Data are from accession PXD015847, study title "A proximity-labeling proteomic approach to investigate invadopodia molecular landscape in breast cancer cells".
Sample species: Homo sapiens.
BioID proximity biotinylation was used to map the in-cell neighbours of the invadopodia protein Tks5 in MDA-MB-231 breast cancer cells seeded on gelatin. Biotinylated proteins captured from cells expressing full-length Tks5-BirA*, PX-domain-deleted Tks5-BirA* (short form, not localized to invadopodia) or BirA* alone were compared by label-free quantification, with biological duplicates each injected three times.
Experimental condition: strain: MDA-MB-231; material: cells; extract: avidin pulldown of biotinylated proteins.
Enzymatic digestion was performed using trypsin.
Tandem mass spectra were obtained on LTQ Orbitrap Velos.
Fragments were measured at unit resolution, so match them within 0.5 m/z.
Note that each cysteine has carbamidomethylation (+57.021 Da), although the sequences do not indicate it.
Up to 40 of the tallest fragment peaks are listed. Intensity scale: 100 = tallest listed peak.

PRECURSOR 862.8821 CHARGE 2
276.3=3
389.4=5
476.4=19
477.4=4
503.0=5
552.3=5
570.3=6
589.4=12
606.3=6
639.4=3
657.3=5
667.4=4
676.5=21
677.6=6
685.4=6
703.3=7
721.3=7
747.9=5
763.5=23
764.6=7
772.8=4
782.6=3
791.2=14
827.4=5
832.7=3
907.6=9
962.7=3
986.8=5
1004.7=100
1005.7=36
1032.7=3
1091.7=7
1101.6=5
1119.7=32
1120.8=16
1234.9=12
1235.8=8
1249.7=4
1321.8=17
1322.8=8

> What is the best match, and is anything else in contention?
GSSGDSDS(fo)PGSSSLSLTR (probable)

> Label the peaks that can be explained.
276.3  y2
389.4  y3
476.4  y4
477.4  y4+i
503.0  y10(2+)
589.4  y5
606.3  b7
676.5  y6
677.6  y6+i
703.3  b8-18
721.3  b8
763.5  y7
764.6  y7+i
791.2  y16(2+)
832.7  y8-18
907.6  y9
962.7  b11
986.8  y10-18
1004.7  y10
1005.7  y10+i
1101.6  y11-18
1119.7  y11
1120.8  y11+i
1234.9  y12
1235.8  y12+i
1249.7  b14
1321.8  y13
1322.8  y13+i

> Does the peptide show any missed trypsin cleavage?
There are none.

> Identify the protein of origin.
SH3 and PX domain-containing protein 2A (SH3PXD2A, Q5TCZ1), residues 637 to 654.